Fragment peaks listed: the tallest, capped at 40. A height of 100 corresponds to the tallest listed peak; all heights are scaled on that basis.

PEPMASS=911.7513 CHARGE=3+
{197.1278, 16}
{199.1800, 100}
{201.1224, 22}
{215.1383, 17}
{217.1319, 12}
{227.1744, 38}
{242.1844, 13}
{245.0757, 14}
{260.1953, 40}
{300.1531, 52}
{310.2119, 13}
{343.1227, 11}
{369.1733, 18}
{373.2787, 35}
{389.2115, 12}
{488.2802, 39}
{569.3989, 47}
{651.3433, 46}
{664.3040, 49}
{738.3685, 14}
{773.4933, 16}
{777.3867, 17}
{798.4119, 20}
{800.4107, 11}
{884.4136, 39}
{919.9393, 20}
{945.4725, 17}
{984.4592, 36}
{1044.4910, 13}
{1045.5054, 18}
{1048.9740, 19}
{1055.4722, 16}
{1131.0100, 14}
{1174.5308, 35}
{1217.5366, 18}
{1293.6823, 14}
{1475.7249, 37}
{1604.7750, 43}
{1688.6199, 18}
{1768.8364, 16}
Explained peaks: PV internal (197.13) | IL-CO internal (199.18) | IS internal (201.12) | IL internal (227.17) | y2-H2O (242.18) | y2 (260.20) | b3 (300.15) | PVI internal (310.21) | b4-H2O (369.17) | y3 (373.28) | y5 (569.40) | y12++ (738.37) | y7 (773.49) | y14++ (884.41) | y15++ (919.94) | y16++ (984.46) | y17++ (1048.97) | y20++ (1217.54) | y12 (1475.72) | y13 (1604.78)
Proposed sequence: DAISSYEEAYEFC[Carbamidomethyl]EEHGFPVILK - 99%
Mass error: +0.2 ppm | Share of listed intensity explained: 61% | Backbone bonds with an ion: 11 of 22 | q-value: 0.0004 | Protein match: Pyruvate carboxylase (TRIADDRAFT_30016, B3S6F2) | Location: 176-198 | Precursor neutral mass: 2732.232 Da | Order not shown by the fragments: D1-I3, S4-Y6, F12-H16, G17-F18, P19-V20, L22-K23

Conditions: The biological material was derived from Trichoplax sp. H2. Conditions of this sample: material: whole animals. Protein cleavage by trypsin. Instrument: Q Exactive (fragmentation by HCD).